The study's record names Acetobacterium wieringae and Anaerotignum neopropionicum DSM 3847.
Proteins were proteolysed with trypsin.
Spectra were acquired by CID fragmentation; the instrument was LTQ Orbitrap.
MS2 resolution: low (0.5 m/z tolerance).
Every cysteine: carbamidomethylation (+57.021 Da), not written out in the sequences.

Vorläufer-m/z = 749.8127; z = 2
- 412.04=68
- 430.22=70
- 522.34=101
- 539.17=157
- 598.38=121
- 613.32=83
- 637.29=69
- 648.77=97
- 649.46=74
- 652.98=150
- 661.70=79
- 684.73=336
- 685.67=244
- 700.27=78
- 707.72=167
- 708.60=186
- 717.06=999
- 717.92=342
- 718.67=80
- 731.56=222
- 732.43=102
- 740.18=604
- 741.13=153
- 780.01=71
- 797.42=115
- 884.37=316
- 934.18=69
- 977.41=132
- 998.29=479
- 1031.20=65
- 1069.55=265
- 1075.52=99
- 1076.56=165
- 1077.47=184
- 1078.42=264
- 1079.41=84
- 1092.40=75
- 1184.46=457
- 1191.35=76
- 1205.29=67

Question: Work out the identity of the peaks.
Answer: 522.34 is y4, 637.29 is y5, 797.42 is y6, 884.37 is y7, 998.29 is y8, 1069.55 is y9, 1184.46 is y10, 430.22 is b5, 977.41 is b10, 1092.40 is b11, 598.38 is b7-17

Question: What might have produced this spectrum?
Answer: TGGVDANSCDDIM(+15.99)K, 0.99